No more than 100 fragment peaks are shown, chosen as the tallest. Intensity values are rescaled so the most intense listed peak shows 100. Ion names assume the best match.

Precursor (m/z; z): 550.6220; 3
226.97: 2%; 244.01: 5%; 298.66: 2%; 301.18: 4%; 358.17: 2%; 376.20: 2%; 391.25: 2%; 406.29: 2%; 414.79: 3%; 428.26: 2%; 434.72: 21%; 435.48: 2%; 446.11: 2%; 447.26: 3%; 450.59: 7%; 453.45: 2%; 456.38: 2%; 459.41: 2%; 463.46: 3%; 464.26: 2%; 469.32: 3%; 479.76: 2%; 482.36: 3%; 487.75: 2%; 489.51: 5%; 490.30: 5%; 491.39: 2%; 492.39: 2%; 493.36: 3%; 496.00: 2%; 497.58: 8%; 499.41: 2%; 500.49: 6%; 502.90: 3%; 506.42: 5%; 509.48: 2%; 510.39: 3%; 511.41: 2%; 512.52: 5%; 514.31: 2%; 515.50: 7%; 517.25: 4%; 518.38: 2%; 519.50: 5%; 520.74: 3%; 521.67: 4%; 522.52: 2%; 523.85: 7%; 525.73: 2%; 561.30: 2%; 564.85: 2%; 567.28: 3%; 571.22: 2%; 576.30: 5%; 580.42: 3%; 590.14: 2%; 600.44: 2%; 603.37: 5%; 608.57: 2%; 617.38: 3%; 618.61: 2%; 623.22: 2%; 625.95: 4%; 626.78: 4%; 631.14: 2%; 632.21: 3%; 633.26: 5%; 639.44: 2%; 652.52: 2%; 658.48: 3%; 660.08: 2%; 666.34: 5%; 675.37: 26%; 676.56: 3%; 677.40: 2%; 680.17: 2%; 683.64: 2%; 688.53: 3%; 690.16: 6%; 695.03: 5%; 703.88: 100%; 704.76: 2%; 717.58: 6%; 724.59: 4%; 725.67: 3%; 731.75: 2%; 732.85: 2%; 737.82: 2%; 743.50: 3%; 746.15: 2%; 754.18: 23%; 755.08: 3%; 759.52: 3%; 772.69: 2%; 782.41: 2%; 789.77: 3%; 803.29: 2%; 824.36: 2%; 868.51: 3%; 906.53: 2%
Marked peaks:
m/z 658.48: y6+
m/z 868.51: y8+
m/z 434.72: y8++
m/z 782.41: b8+
m/z 675.37: b13++ or y13++
m/z 703.88: y14++ or b14++
Likeliest peptide: DQGPTAPDPLKTQGPK (99%)
Bonds covered: 2 of 15
Species: Mus musculus
Neutral mass: 1648.844 Da

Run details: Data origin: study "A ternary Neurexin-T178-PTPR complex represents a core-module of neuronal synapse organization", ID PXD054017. Species listed for the study: Mus musculus and Rattus norvegicus. Conditions of this sample: material: brain membrane fraction; treatment: affinity purification with anti-GBRG2; method: Orbitrap Elite, CID top10. enzyme=trypsin. Expect fragment mass errors of up to 0.5 m/z.